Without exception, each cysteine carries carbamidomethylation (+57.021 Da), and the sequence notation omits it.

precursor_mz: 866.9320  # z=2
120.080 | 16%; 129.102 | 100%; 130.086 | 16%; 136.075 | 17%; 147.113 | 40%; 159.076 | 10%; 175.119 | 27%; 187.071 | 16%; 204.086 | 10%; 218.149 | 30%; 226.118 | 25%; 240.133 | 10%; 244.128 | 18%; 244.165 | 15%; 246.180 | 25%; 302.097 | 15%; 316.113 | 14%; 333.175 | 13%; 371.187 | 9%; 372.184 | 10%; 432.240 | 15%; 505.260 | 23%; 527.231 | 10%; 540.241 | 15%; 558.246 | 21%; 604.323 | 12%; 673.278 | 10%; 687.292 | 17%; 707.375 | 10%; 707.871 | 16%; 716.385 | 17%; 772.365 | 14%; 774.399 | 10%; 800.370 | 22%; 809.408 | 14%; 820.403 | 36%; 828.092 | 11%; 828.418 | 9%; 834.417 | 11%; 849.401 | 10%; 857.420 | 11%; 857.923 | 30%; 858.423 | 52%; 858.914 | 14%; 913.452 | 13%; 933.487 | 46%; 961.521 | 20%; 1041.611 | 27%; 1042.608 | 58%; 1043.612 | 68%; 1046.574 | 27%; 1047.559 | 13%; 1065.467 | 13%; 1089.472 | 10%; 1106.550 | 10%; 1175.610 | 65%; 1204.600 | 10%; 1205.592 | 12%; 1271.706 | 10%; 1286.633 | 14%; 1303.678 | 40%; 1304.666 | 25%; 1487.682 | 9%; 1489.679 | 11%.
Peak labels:
ion	m/z
y1	147.113
y2	218.149
y3	333.175
y5	505.260
y6	604.323
y8	820.403
y9	933.487
y10	1046.574
y11	1175.610
y12	1303.678
y13^2	716.385
y15^2	809.408
b2	187.071
b3	302.097
b5	558.246
b6	687.292
b7	800.370
b8	913.452
y1-18	129.102
y1-17	130.086
y12-17	1286.633
y13-18^2	707.375
y13-17^2	707.871
b5-18	540.241
a2	159.076
precursor-18^2	857.923
precursor-17^2	858.423
int DK	244.128
int DKQ	372.184
Proposed sequence: DADKQEILSEVTADAK
Match probability: 99%
Chemical formula: C72H121N19O30
Calculated mass: 1731.8527 Da
Error: -1.9 ppm
Share of listed intensity explained: 56%
Measured neutral mass: 1731.849 Da
Order taken from the database: S9-E10, T12-A13
Another precursor seems to contribute: DADQKDVTSEIVADVK [z=2] - y2 246.180, y4 432.240, b6 673.278, y9 961.521, b10 1089.472, b14 1487.682

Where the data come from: The material is from Nasonia vitripennis. Enzyme: trypsin. Spectra from Q Exactive HF.